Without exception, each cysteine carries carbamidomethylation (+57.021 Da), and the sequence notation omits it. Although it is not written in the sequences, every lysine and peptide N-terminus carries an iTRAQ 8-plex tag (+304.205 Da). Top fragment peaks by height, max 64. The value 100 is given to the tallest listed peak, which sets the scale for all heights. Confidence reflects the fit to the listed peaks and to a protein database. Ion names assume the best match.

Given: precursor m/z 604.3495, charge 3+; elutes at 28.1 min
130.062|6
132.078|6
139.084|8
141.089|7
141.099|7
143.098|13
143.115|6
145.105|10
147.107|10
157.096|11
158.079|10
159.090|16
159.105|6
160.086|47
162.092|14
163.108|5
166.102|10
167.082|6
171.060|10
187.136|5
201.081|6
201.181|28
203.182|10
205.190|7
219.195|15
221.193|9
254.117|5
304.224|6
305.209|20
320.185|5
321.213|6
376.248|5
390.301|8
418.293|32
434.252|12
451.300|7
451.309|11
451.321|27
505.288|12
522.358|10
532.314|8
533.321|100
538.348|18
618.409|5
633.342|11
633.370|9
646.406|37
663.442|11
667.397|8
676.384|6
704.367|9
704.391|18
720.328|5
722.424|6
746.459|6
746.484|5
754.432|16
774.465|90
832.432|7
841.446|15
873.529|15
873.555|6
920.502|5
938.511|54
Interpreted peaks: 451.321: y1 +K | 538.348: y2 +S | 667.397: y3 +E | 754.432: y4 +S | 841.446: y5 +S | 938.511: y6 +P | 418.293: b1 +I | 533.321: b2 +D | 646.406: b3 +L | 774.465: b4 +Q | 873.529: b5 +V | 920.502: y6-H2O | 390.301: a1 | 618.409: a3 | 305.209: tag ion
Sequence: IDLQVPSSESK (confidence 0.99)
Chemical formula: C65[13C]14H135N19[15N]2O26
Calculated monoisotopic mass: 1810.0298 Da
Precursor error: -1.7 ppm
Bonds covered: 10 of 10
Protein's organism: Mus musculus
Measured neutral mass: 1810.027 Da
Order not fixed by the main ion series: none

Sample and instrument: The sample was taken from Mus musculus. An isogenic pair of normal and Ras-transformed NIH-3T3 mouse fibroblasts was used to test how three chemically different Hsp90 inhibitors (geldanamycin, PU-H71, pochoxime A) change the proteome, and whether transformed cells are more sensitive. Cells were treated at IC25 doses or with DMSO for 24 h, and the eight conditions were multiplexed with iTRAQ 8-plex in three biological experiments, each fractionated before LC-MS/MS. Sample conditions: material: cultured fibroblast cells; time: 24 h treatment; medium: DMEM with 10% fetal bovine serum; mixed in run: normal NIH-3T3 and Ras-transformed NIH-3T3 cells treated with vehicle (DMSO), geldanamycin, PU-H71 or pochoxime A. Proteolysis: trypsin. Mass spectrometer: TripleTOF 5600.